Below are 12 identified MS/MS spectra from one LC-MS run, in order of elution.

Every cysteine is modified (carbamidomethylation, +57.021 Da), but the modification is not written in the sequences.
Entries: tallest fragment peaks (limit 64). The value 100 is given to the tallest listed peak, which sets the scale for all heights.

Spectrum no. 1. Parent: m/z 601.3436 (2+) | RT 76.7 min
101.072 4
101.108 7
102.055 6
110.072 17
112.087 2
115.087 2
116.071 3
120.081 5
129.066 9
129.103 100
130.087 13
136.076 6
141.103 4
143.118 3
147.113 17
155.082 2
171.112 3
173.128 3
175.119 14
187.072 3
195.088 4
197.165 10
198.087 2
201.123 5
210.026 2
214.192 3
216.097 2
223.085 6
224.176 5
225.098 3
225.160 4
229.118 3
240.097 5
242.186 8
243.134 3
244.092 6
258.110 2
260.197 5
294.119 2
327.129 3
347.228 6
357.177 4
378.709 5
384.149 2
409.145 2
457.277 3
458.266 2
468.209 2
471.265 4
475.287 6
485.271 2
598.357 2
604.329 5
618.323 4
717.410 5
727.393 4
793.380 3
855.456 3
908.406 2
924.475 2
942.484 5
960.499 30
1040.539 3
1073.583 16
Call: KLGGELEQSLK
Confidence: 99%
Theoretical neutral mass: 1200.6714 Da | Share of listed intensity explained: 63% | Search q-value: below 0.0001 | From protein: Tripartite tricarboxylate transporter family receptor (L490_5090, A0ABR4RIC6) | Protein's organism: Bordetella bronchiseptica
Ions assigned:
- imm Q, 101.072
- a1+, 101.108
- imm E, 102.055
- y1-H2O+, 129.103
- y1-NH3+, 130.087
- y1+, 147.113
- a2+, 214.192
- b2-H2O+, 224.176
- b2-NH3+, 225.160
- b2+, 242.186
- GGE internal, 244.092
- y2+, 260.197
- y3+, 347.228
- LGGE internal, 357.177
- y4-H2O+, 457.277
- y4+, 475.287
- b5+, 485.271
- b6+, 598.357
- y5+, 604.329
- y6+, 717.410
- b7+, 727.393
- b8+, 855.456
- b9-H2O+, 924.475
- b9+, 942.484
- y9+, 960.499
- y10+, 1073.583

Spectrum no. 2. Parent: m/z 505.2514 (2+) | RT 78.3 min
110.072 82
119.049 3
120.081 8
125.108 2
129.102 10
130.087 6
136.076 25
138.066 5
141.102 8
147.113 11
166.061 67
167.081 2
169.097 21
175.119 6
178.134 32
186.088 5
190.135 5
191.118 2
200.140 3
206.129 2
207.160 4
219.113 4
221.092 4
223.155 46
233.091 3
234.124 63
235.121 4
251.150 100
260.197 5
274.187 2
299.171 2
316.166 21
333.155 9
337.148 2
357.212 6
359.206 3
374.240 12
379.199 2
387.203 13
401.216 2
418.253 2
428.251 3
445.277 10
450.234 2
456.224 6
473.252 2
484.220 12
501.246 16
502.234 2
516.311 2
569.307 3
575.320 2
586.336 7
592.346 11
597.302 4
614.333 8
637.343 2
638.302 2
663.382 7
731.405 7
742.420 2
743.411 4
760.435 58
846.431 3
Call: YDGGTLEVR
Confidence: 90%
Theoretical neutral mass: 1008.4876 Da | Share of listed intensity explained: 6% | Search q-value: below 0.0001 | From protein: aldehyde dehydrogenase (NAD(+)) (L490_0427, A0ABR4R8T1) | Protein's organism: Bordetella bronchiseptica
Ions assigned:
- imm Y, 136.076
- y1+, 175.119
- y2+, 274.187
- y4+, 516.311
- y7+, 731.405
- y8+, 846.431
Probable second peptide in the scan: LHPAFANLK, charge 2, m/z 505.79; its peaks: y1+ 147.113, b2+ 251.150, y2+ 260.197, y3+ 374.240, y4+ 445.277, y5+ 592.346, b6+ 637.343, y6+ 663.382, y7+ 760.435

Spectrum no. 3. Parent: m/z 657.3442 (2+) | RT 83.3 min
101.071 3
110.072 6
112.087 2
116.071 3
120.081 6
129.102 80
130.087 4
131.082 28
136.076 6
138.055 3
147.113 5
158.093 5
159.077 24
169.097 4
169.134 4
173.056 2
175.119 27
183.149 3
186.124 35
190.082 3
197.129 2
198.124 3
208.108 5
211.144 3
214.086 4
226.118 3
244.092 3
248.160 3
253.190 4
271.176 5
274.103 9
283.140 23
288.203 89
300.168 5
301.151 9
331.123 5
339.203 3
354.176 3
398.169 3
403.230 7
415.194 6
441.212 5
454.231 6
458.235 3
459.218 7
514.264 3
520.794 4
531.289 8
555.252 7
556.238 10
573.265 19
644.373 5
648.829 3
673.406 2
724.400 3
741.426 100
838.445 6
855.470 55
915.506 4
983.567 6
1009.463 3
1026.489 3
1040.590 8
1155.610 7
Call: SADGKNPLQDLR
Confidence: 99%
Theoretical neutral mass: 1312.6735 Da | Share of listed intensity explained: 74% | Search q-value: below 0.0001 | From protein: ABC transporter, substrate-binding protein, family 5 (L490_4417, A0ABR4RPY4) | Protein's organism: Bordetella bronchiseptica
Ions assigned:
- imm Q, 101.071
- imm R-NH3, 112.087
- a2+, 131.082
- y1-NH3+, 158.093
- b2+, 159.077
- DG internal, 173.056
- y1+, 175.119
- PL-CO internal, 183.149
- GK internal, 186.124
- PL internal, 211.144
- QD internal, 244.092
- y2-NH3+, 271.176
- b3+, 274.103
- y2+, 288.203
- GKN internal, 300.168
- DGK internal, 301.151
- b4+, 331.123
- PLQ internal, 339.203
- y3+, 403.230
- DGKN internal, 415.194
- b5-H2O+, 441.212
- PLQD internal, 454.231
- b5+, 459.218
- y4-NH3+, 514.264
- y9++, 520.794
- y4+, 531.289
- b6-H2O+, 555.252
- b6-NH3+, 556.238
- b6+, 573.265
- y5+, 644.373
- precursor-NH3++, 648.829
- y6-NH3+, 724.400
- y6+, 741.426
- y7-NH3+, 838.445
- y7+, 855.470
- y8+, 983.567
- b10-NH3+, 1009.463
- b10+, 1026.489
- y9+, 1040.590
- y10+, 1155.610

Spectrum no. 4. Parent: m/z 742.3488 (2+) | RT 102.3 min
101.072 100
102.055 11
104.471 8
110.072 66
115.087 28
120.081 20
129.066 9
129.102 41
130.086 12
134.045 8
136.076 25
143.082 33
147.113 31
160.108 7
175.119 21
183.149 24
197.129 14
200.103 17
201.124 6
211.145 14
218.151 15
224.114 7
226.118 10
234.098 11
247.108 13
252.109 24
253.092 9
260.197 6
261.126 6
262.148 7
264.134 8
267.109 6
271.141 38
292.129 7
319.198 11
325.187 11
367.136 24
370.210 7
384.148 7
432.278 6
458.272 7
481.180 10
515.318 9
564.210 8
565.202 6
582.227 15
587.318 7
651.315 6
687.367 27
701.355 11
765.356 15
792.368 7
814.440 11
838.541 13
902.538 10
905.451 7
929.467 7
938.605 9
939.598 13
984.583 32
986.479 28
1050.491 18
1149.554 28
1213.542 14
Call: AAQYGDLNEM(+15.99)ISR
Confidence: 99%
Theoretical neutral mass: 1482.6773 Da | Share of listed intensity explained: 37% | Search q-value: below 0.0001 | From protein: Glutamyl-tRNA(Gln) amidotransferase subunit A (gatA, Q7WEV1) | Protein's organism: Bordetella bronchiseptica
Ions assigned:
- imm Q, 101.072
- imm E, 102.055
- a2+, 115.087
- imm Y, 136.076
- b2+, 143.082
- y1+, 175.119
- y2+, 262.148
- b3+, 271.141
- y4-CH4SO+, 458.272
- y5-CH4SO+, 587.318
- y5+, 651.315
- y6-CH4SO+, 701.355
- y6+, 765.356
- y7-CH4SO+, 814.440
- y8-CH4SO+, 929.467
- y9+, 1050.491
- y10-CH4SO+, 1149.554
- y10+, 1213.542
Probable second peptide in the scan: GGHDNTPIIM(+15.99)LTAK, charge 2, m/z 742.38; its peaks: y1+ 147.113, y2+ 218.151, b3+ 252.109, y3+ 319.198, b4+ 367.136, b5+ 481.180, b6+ 582.227, b8+ 792.368, y8+ 902.538, b9+ 905.451

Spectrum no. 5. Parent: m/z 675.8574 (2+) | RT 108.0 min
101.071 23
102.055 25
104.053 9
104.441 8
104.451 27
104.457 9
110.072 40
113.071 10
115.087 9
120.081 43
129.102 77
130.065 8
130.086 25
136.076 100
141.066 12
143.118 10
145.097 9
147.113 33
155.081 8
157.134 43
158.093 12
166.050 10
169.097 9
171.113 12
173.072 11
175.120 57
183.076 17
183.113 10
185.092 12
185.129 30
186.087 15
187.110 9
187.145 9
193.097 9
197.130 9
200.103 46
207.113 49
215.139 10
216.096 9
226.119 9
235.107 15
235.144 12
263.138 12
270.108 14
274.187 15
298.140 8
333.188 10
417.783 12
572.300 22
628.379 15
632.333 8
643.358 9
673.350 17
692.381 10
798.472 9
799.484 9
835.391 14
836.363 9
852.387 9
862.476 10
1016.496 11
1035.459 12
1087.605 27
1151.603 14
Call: AQSTTGIVM(+15.99)LTGR
Confidence: 90%
Theoretical neutral mass: 1349.6973 Da | Share of listed intensity explained: 22% | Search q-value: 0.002 | From protein: Transcriptional regulatory protein, C-terminal domain protein (L490_1912, A0ABR4RCT6) | Protein's organism: Bordetella bronchiseptica
Ions assigned:
- imm Q, 101.071
- imm M, 104.053
- y1-NH3+, 158.093
- y1+, 175.120
- b2-NH3+, 183.076
- b2+, 200.103
- b3-NH3+, 270.108
- y3+, 333.188
- y6-CH4SO+, 628.379
- y6+, 692.381
- y8+, 862.476
- y11-CH4SO+, 1087.605
- y11+, 1151.603

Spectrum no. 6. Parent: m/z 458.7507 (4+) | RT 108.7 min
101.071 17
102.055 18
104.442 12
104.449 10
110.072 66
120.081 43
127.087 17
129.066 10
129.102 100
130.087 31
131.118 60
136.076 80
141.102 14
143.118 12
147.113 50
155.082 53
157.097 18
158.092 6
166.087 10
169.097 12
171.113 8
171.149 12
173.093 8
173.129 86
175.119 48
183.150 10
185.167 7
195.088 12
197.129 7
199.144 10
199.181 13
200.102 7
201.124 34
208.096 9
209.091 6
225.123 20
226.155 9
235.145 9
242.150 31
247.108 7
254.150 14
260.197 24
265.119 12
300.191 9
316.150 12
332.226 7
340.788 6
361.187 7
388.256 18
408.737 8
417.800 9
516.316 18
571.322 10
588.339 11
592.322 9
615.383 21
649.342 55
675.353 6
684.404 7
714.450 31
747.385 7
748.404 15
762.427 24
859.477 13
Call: IQPGVFGHHGTLEAGALK
Confidence: 90%
Theoretical neutral mass: 1830.9741 Da | Share of listed intensity explained: 34% | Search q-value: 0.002 | From protein: Alanine--tRNA ligase (alaS, Q7WHL6) | Protein's organism: Bordetella bronchiseptica
Ions assigned:
- imm Q, 101.071
- imm E, 102.055
- imm H, 110.072
- imm F, 120.081
- y1-H2O+, 129.102
- y1-NH3+, 130.087
- y1+, 147.113
- AGA internal, 200.102
- b2-NH3+, 225.123
- b2+, 242.150
- PGV internal, 254.150
- y2+, 260.197
- GVFG internal, 361.187
- y4+, 388.256
- y6+, 588.339

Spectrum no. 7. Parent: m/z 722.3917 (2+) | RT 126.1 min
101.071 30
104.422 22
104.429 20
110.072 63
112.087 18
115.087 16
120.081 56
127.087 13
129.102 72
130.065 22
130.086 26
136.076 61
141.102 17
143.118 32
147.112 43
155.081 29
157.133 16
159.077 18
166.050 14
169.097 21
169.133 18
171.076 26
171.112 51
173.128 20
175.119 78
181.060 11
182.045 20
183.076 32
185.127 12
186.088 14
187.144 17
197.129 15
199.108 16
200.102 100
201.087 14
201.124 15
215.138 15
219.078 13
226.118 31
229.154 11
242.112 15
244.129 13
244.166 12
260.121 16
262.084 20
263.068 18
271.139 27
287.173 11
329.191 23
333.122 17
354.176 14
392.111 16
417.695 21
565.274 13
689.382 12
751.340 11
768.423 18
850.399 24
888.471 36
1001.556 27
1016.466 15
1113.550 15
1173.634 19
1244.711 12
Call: AQATAIAQSIENVK
Confidence: 90%
Theoretical neutral mass: 1442.7729 Da | Share of listed intensity explained: 31% | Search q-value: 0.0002 | From protein: BON domain protein (L490_4341, A0ABR4RN56) | Protein's organism: Bordetella bronchiseptica
Ions assigned:
- imm Q, 101.071
- y1-H2O+, 129.102
- y1-NH3+, 130.086
- y1+, 147.112
- b2-NH3+, 183.076
- b2+, 200.102
- ATA-H2O internal, 226.118
- y2-NH3+, 229.154
- ATA internal, 244.129
- b3+, 271.139
- b4-H2O+, 354.176
- y6+, 689.382
- y8+, 888.471
- y9+, 1001.556
- y11+, 1173.634

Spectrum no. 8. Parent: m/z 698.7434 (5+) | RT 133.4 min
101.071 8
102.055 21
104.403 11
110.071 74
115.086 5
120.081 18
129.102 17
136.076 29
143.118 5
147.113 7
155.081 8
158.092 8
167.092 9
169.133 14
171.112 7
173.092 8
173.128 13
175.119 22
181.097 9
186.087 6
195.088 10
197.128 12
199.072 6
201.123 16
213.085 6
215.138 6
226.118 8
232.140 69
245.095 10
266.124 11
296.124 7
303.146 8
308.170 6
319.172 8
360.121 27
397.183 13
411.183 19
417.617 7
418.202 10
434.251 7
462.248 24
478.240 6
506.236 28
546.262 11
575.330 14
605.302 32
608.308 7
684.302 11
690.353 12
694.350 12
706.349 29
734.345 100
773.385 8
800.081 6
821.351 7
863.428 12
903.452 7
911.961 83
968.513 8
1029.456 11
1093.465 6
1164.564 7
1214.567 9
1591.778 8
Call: YRGEVEPM(+15.99)DPVAGHIPGALNRPNTENLQADGR
Confidence: 90%
Theoretical neutral mass: 3488.6855 Da | Share of listed intensity explained: 76% | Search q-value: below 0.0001 | From protein: Rhodanese-like protein (L490_1687, A0ABR4RC43) | Protein's organism: Bordetella bronchiseptica
Ions assigned:
- imm Q, 101.071
- imm E, 102.055
- imm H, 110.071
- imm Y, 136.076
- VA-CO internal, 143.118
- PG internal, 155.081
- y1-NH3+, 158.092
- GH-CO internal, 167.092
- PV-CO internal, 169.133
- VA internal, 171.112
- y1+, 175.119
- GH internal, 195.088
- PV internal, 197.128
- DP internal, 213.085
- PGA internal, 226.118
- y2+, 232.140
- PM(+15.99) internal, 245.095
- AGH internal, 266.124
- b2-NH3+, 303.146
- GHI internal, 308.170
- PM(+15.99)D internal, 360.121
- y4+, 418.202
- PVAGH internal, 462.248
- a4+, 478.240
- b4+, 506.236
- y5+, 546.262
- PVAGHI internal, 575.330
- b5+, 605.302
- y17+++, 608.308
- a6+, 706.349
- b6+, 734.345
- y7+, 773.385
- y16++, 863.428
- y17-NH3++, 903.452
- y17++, 911.961
- y18++, 968.513
- b9-CH4SO+, 1029.456
- b9+, 1093.465
- y11+, 1214.567

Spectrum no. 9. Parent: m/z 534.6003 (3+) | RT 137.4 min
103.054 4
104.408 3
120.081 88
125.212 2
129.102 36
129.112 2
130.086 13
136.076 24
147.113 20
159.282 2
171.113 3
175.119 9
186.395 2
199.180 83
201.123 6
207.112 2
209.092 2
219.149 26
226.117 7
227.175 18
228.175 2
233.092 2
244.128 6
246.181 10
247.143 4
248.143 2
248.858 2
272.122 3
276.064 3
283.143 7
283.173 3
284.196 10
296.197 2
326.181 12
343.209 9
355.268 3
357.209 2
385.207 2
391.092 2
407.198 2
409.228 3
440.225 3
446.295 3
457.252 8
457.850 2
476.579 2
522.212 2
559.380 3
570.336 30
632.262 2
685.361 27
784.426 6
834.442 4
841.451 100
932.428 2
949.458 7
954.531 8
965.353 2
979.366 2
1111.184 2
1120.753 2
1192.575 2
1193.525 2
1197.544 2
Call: VFYDKDCDLSLVK
Confidence: 99%
Theoretical neutral mass: 1600.7807 Da | Share of listed intensity explained: 37% | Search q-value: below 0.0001 | From protein: Ketol-acid reductoisomerase (NADP(+)) (ilvC, Q7WCP6) | Protein's organism: Bordetella bronchiseptica
Ions assigned:
- imm F, 120.081
- y1-H2O+, 129.102
- y1-NH3+, 130.086
- imm Y, 136.076
- y1+, 147.113
- a2+, 219.149
- y2+, 246.181
- b2+, 247.143
- DCD internal, 391.092
- y4+, 446.295
- b8++, 522.212
- y5+, 559.380
- y7+, 834.442
- y8-NH3+, 932.428
- y8+, 949.458
- y10+, 1192.575
Probable second peptide in the scan: IIGVDLNPAR, charge 2, m/z 534.31; its peaks: y1+ 175.119, b2+ 227.175, b3+ 284.196, y3+ 343.209, y4+ 457.252, y5+ 570.336, y6+ 685.361, y7+ 784.426, y8+ 841.451, y9+ 954.531

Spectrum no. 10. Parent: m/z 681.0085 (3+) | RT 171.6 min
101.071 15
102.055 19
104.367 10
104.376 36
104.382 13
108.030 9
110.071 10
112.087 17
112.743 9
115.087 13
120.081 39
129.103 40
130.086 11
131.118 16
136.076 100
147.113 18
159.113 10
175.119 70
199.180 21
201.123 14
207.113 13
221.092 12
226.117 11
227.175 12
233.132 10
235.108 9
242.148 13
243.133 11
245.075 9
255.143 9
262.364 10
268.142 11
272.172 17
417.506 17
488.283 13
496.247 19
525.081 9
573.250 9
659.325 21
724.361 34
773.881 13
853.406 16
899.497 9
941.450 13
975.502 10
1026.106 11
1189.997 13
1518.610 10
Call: (-17.03)-QRLDLDEGRGELGMAIER
Confidence: 90%
Theoretical neutral mass: 2040.0058 Da | Share of listed intensity explained: 29% | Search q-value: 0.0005 | From protein: Urease accessory protein UreE (ureE, Q7WFF2) | Protein's organism: Bordetella bronchiseptica
Ions assigned:
- imm Q, 101.071
- imm E, 102.055
- imm R-NH3, 112.087
- y1+, 175.119
- b2+, 268.142
- y4+, 488.283
- b4+, 496.247
- y12++, 659.325
- b6+, 724.361
- b7+, 853.406
- y9+, 975.502

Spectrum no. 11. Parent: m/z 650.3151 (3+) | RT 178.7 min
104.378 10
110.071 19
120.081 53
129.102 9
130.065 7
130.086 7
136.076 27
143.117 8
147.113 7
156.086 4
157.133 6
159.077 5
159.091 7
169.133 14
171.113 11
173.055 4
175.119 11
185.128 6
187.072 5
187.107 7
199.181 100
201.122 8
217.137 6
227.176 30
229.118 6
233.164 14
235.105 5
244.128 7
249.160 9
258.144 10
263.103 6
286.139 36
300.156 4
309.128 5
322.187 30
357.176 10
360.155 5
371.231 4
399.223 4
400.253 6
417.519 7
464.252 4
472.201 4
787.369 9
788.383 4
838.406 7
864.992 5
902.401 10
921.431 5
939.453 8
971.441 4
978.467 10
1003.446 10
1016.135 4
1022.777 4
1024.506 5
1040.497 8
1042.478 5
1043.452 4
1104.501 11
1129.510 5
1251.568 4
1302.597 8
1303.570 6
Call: LLDGLADFTTDEGHGM(+15.99)LK
Confidence: 99%
Theoretical neutral mass: 1947.9248 Da | Share of listed intensity explained: 54% | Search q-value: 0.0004 | From protein: GMP synthase [glutamine-hydrolyzing] (guaA, Q7WK13) | Protein's organism: Bordetella bronchiseptica
Ions assigned:
- imm H, 110.071
- imm F, 120.081
- y1-H2O+, 129.102
- y1-NH3+, 130.086
- y1+, 147.113
- a2+, 199.181
- b2+, 227.176
- LDG internal, 286.139
- LAD internal, 300.156
- DGLA internal, 357.176
- a4+, 371.231
- b4+, 399.223
- y4-CH4SO+, 400.253
- y4+, 464.252
- y7+, 787.369
- y8-CH4SO+, 838.406
- y8+, 902.401
- y9-CH4SO+, 939.453
- y9+, 1003.446
- y10-CH4SO+, 1040.497
- y10+, 1104.501
- y11+, 1251.568
- y12-CH4SO+, 1302.597

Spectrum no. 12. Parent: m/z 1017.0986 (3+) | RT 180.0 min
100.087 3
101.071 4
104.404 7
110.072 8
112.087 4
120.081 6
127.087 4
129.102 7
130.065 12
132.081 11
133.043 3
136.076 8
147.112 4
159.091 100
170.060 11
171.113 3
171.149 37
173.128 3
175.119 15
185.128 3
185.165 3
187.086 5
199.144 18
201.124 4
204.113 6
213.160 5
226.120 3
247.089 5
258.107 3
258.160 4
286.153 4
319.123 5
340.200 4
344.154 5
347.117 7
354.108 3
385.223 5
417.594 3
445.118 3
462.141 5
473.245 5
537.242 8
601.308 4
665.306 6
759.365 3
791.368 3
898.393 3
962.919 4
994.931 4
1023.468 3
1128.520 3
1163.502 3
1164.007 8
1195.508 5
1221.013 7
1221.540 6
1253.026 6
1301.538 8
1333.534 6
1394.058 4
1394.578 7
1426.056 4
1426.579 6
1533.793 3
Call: VVWCDGSQEEYDRLCEQMVQGGTM(+15.99)R
Confidence: 90%
Theoretical neutral mass: 3048.2834 Da | Share of listed intensity explained: 59% | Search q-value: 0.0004 | From protein: Phosphoenolpyruvate carboxykinase [GTP] (pckG, Q7WJQ9) | Protein's organism: Bordetella bronchiseptica
Ions assigned:
- imm Q, 101.071
- imm R-NH3, 112.087
- imm C(cam), 133.043
- imm Y, 136.076
- imm W, 159.091
- a2+, 171.149
- y1+, 175.119
- b2+, 199.144
- QE internal, 258.107
- VW-CO internal, 258.160
- VW internal, 286.153
- WC-CO internal, 319.123
- QGGT internal, 344.154
- WC internal, 347.117
- b3+, 385.223
- WCD internal, 462.141
- y5-CH4SO+, 473.245
- y5+, 537.242
- y6-CH4SO+, 601.308
- y6+, 665.306
- y13-CH4SO++, 759.365
- y13++, 791.368
- y16++, 994.931
- y9+, 1023.468
- y20++, 1195.508
- y21++, 1253.026

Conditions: Sampled organism(s): Bordetella bronchiseptica. The sample: material: cells; medium: Stainer-Scholte medium. Proteins were subjected to digestion with trypsin. Spectra from Q Exactive.